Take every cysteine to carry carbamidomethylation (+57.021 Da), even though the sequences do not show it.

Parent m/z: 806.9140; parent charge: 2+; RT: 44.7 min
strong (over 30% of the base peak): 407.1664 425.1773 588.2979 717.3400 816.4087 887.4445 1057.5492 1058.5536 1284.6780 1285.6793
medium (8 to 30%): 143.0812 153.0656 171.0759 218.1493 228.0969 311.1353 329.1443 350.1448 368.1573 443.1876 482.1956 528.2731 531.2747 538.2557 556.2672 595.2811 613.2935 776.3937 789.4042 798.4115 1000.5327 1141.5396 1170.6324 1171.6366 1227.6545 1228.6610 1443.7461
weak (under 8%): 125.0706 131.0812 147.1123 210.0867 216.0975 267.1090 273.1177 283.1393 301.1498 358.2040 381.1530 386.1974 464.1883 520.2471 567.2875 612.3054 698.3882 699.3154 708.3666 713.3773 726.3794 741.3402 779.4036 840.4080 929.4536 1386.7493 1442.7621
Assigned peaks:
143.0812 a2
147.1123 y1
153.0656 b2-H2O
171.0759 b2
210.0867 b3-H2O
216.0975 GTG internal
218.1493 y2
228.0969 b3
273.1177 GTGG internal
301.1498 a4
311.1353 b4-H2O
329.1443 b4
368.1573 b5-H2O
425.1773 b6-H2O
443.1876 b6
528.2731 a7
531.2747 y5
538.2557 b7-H2O
556.2672 b7
588.2979 y6
595.2811 b8-H2O
613.2935 b8
708.3666 b9-H2O
717.3400 y7
726.3794 b9
779.4036 b10-H2O
816.4087 y8
887.4445 y9
1000.5327 y10
1057.5492 y11
1058.5536 y11 isotope
1170.6324 y12
1227.6545 y13
1228.6610 y13 isotope
1284.6780 y14
1285.6793 y14 isotope
Peptide: [Acetyl]-GAGTGGLGLAVEGPSEAK
Confidence in the match: confident
Also possible: none
Modifications: acetylation on the N-terminus
Theoretical neutral mass: 1611.8104 Da
Source protein: Filamin-A (FLNA, P21333)
Organism: Homo sapiens
Observed mass: 1611.813 Da
Order not fixed by the main ion series: G1-A2, P14-E16

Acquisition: Derived from Homo sapiens. Protease for the digest: trypsin. Fragment ions were generated by HCD.